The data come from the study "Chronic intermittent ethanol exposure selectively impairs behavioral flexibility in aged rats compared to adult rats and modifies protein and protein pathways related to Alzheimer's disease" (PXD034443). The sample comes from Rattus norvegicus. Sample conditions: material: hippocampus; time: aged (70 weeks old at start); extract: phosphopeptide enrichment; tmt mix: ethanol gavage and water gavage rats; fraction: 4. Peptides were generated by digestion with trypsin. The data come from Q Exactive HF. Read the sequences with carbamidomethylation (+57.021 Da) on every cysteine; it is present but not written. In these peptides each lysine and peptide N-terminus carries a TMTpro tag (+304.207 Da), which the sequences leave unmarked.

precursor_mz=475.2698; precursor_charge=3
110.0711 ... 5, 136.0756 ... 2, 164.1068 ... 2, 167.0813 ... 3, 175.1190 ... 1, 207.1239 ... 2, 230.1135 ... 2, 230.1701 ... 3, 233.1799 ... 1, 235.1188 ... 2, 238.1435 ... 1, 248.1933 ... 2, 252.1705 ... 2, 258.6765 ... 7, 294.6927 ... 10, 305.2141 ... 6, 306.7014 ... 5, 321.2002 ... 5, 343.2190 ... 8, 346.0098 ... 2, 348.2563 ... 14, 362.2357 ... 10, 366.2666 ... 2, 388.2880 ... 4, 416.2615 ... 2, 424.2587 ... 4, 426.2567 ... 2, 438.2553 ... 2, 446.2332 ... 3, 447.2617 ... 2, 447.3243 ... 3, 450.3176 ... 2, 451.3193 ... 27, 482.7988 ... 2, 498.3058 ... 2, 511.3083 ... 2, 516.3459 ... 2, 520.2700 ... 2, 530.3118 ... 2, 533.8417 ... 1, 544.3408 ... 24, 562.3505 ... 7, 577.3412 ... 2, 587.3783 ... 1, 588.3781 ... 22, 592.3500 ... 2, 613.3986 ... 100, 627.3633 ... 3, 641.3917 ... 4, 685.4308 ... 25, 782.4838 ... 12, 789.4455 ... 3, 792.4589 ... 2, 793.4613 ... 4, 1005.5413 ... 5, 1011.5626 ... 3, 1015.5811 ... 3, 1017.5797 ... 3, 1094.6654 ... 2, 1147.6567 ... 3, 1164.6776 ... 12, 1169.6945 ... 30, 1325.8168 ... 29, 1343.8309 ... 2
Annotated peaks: 110.0711: immonium H, 294.6927: y2++, 305.2141: whole tag, 343.2190: y3++, 362.2357: b1, 426.2567: y5-H3PO4++, 438.2553: b6-H3PO4++, 447.3243: a2, 451.3193: y1, 482.7988: y6-H3PO4++, 544.3408: b3-H3PO4, 588.3781: y2, 641.3917: b4-H3PO4, 685.4308: y3, 782.4838: y4
Top hit: GLS[Phospho]PPHK (prob. 99%)
Elemental formula: C49[13C]14H105N12[15N]4O18P
Calculated mass: 1422.7881 Da
Precursor error: -0.4 ppm
Bond coverage: 5 of 6
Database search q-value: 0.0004
From protein: Mono-ADP ribosylhydrolase 2 (Macrod2, A0A8I5ZYG2)
Residues: 265-271
Organism: Rattus norvegicus
Measured neutral mass: 1422.788 Da